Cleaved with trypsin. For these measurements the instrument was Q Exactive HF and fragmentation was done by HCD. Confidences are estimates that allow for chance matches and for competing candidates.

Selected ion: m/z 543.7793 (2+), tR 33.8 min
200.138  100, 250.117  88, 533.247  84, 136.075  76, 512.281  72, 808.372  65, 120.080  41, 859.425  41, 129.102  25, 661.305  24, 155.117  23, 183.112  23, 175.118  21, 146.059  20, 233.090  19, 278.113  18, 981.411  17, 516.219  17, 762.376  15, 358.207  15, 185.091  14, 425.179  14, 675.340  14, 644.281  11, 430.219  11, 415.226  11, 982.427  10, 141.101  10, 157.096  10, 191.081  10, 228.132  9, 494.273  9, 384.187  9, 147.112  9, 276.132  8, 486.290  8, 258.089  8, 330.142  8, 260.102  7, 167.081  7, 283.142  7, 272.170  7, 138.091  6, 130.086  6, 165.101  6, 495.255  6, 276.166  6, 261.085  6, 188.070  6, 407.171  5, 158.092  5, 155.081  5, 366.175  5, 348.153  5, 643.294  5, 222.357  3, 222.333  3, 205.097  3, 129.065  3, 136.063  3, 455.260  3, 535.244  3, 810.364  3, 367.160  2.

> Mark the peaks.
147.112 y1, 358.207 y3, 415.226 y4, 512.281 y5, 675.340 y6, 762.376 y7, 859.425 y8, 430.219 y8++, 228.132 b2, 129.102 y1-H2O, 130.086 y1-NH3, 495.255 y5-NH3, 200.138 a2, 330.142 PSY-H2O internal, 348.153 PSY internal, 366.175 PGPN internal, 136.075 imm Y

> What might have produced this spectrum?
NLPSYPGPNK
Confidence: secure
Looks chimeric with: NYFQPC(cam)TR (2+, m/z 543.24): 175.118 y1, 276.166 y2, 278.113 b2, 425.179 b3, 533.247 y4, 661.305 y5, 808.372 y6